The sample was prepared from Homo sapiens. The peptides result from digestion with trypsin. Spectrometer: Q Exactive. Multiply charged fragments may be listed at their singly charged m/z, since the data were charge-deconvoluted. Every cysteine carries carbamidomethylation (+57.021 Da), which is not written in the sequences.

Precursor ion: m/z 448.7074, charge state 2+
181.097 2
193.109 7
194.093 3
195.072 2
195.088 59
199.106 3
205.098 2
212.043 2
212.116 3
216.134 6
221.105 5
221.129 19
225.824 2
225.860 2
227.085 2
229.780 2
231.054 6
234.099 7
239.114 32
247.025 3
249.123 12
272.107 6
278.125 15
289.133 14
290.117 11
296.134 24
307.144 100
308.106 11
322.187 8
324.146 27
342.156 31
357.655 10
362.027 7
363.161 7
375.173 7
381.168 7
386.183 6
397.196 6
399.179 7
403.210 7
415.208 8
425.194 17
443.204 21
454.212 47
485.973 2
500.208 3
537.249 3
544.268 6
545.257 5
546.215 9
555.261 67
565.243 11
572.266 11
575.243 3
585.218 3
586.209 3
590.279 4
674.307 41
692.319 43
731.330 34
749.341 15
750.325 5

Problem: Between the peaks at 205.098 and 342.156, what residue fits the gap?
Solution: Peak-to-peak difference 137.058; matches histidine (H), residue mass 137.059.

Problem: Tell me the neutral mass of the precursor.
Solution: The expression (m/z − 1.00728) × 2 evaluates to 895.400 Da.

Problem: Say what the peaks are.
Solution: [(307.144, "y2"), (454.212, "y3"), (555.261, "y4"), (692.319, "y5"), (749.341, "y6"), (375.173, "y6(2+)"), (205.098, "b2"), (342.156, "b3"), (443.204, "b4"), (590.279, "b5"), (289.133, "y2-18"), (290.117, "y2-17"), (537.249, "y4-18"), (674.307, "y5-18"), (731.330, "y6-18"), (324.146, "b3-18"), (425.194, "b4-18"), (572.266, "b5-18"), (415.208, "a4"), (195.088, "internal-GH"), (221.105, "internal-HT-18"), (221.129, "internal-TF-28"), (239.114, "internal-HT"), (249.123, "internal-TF"), (278.125, "internal-GHT-18"), (296.134, "internal-GHT"), (308.106, "internal-FC"), (386.183, "internal-HTF"), (546.215, "internal-HTFC")]

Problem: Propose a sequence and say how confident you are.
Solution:
1. FGHTFCK (0.99)

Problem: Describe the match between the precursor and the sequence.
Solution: By calculation the m/z is 448.7078, which means an error of -0.9 ppm.

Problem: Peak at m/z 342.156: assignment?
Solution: m/z 342.156 is identified as b3, representing the first 3 residues (FGH), charge 1+.

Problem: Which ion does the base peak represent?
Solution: The signal at m/z 307.144 is annotated y2: the last 2 residues (CK), charge 1+.